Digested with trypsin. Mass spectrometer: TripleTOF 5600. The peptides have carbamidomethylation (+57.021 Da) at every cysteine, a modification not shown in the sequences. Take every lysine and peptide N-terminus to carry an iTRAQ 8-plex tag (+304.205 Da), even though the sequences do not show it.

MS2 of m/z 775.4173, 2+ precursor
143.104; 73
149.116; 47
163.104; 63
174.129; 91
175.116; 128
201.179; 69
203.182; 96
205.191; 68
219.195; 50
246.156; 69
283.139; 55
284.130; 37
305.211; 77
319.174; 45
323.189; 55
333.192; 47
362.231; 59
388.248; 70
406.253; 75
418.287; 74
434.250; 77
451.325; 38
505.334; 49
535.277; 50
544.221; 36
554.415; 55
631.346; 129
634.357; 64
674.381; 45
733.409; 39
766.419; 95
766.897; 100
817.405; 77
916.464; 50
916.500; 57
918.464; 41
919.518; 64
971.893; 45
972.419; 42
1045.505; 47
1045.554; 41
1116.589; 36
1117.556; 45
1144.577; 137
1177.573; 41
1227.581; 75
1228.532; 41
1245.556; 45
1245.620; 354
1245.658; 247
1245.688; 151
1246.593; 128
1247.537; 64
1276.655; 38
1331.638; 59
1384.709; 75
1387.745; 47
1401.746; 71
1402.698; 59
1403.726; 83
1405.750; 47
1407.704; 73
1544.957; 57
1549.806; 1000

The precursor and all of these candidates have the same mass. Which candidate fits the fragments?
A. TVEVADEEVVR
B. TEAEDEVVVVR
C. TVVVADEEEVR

Which one? A, TVEVADEEVVR. b and y ions matched in the spectrum: 11 for A, 5 for B and 6 for C.

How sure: confident, 99%
Explained peaks: [(175.12, "y1"), (305.21, "cleaved tag"), (406.25, "b1"), (505.33, "b2"), (631.35, "y5"), (634.36, "b3"), (766.42, "prec-H2O(2+)"), (766.90, "prec-NH3(2+)"), (817.41, "y7"), (916.46, "y8"), (919.52, "b6"), (1045.51, "y9"), (1144.58, "y10"), (1177.57, "b8"), (1276.66, "b9")]